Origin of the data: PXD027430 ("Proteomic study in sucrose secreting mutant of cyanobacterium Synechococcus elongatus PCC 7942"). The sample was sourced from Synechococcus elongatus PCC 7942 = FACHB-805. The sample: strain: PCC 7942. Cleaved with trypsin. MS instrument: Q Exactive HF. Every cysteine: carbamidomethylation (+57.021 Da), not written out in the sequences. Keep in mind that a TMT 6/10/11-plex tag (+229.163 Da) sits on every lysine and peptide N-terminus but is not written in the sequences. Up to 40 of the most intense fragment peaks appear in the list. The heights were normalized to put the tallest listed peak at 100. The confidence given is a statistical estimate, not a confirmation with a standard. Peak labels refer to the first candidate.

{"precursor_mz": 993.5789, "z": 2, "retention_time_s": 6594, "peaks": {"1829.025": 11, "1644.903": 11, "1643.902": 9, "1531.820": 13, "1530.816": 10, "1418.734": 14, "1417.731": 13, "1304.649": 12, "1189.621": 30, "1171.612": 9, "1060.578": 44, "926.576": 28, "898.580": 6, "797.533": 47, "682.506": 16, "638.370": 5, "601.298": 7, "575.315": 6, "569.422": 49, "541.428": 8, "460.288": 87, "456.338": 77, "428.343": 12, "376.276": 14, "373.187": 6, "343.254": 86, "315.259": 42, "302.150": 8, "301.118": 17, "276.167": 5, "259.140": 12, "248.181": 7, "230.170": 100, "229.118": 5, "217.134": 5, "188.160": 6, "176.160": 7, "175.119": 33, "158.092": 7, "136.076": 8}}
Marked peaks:
175.119 y1
276.167 y2
460.288 y4
575.315 y5
1060.578 y10
1189.621 y11
1304.649 y12
1417.731 y13
1530.816 y14
1643.902 y15
343.254 b1
456.338 b2
569.422 b3
682.506 b4
797.533 b5
926.576 b6
158.092 y1-NH3
259.140 y2-NH3
1171.612 y11-H2O
315.259 a1
428.343 a2
541.428 a3
898.580 a6
229.118 LD internal
302.150 PFG internal
373.187 PFGA internal
601.298 PFGALD internal
230.170 whole tag
1418.734 y13 iso1
1531.820 y14 iso1
1644.903 y15 iso1
Suggested sequence: LLLLDEPFGALDALTR
Est. probability: 0.99
PTMs: only the fixed ones | Calculated monoisotopic mass: 1985.1400 Da | Error: +1.6 ppm | Cleavages seen: 10 of 15 | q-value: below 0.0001 | Neutral mass: 1985.143 Da | Residues the ladder does not order: P7-L11, A13-L14